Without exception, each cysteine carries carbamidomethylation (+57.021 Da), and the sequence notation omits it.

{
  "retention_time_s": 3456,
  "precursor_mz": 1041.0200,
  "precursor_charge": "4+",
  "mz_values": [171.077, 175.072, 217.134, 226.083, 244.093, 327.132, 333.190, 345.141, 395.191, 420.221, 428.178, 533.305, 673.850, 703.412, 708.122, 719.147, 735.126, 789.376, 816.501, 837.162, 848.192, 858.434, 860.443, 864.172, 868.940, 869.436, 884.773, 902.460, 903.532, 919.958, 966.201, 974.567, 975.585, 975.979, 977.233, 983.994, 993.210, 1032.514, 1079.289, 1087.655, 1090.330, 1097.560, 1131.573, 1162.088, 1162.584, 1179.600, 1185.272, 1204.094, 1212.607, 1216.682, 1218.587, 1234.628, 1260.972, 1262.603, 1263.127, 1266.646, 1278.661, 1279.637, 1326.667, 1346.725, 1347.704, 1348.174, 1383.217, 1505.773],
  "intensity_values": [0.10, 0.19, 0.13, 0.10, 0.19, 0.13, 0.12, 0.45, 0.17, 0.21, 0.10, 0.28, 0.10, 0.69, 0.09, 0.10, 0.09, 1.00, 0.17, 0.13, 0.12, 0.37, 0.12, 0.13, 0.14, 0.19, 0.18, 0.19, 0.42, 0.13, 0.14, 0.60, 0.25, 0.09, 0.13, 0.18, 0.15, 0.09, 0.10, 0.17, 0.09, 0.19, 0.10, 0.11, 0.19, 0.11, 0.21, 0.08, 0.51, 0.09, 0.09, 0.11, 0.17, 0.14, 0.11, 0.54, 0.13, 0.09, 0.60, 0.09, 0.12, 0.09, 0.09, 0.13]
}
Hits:
- SSSTPFPFRTGLTSGNVTENLQTYIDKSTQLPGGENSTK picked at isotope +1, very likely, 90%
Modifications: none
Elemental formula: C179H283N49O65
Calculated monoisotopic mass: 4159.0346 Da
Protein match: ATPase PAAT (PAAT, Q9H8K7)
Position in protein: 252-290
Species: Homo sapiens
Precursor neutral mass: 4160.051 Da (M+1 peak)
Residues whose order the peaks leave open: S3-T4, P5-F6, P7-L12, T13-V17, N20-L21, Y24-D26, T29-Q30, P32-K39
Peaks accounted for: {"789.38": "y8+", "1266.65": "y35+++", "1212.61": "y22++", "345.14": "b4-H2O+", "1185.27": "y33+++", "869.44": "y16++", "1097.56": "b21++", "244.09": "b3-H2O+", "175.07": "b2+", "902.46": "y9+", "1162.58": "y21++ isotope", "983.99": "b19++", "395.19": "y8++", "868.94": "b17++", "919.96": "y17++", "1505.77": "b15-H2O+", "1278.66": "b12+", "860.44": "y16-H2O++", "1162.09": "y21++", "673.85": "y13++", "1131.57": "y11+", "1032.51": "b20-NH3++", "1218.59": "y12+", "1346.73": "y13+", "1204.09": "y22-NH3++"}

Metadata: Sampled organism(s): Homo sapiens. Proteins were subjected to digestion with trypsin. Fragmentation technique: HCD.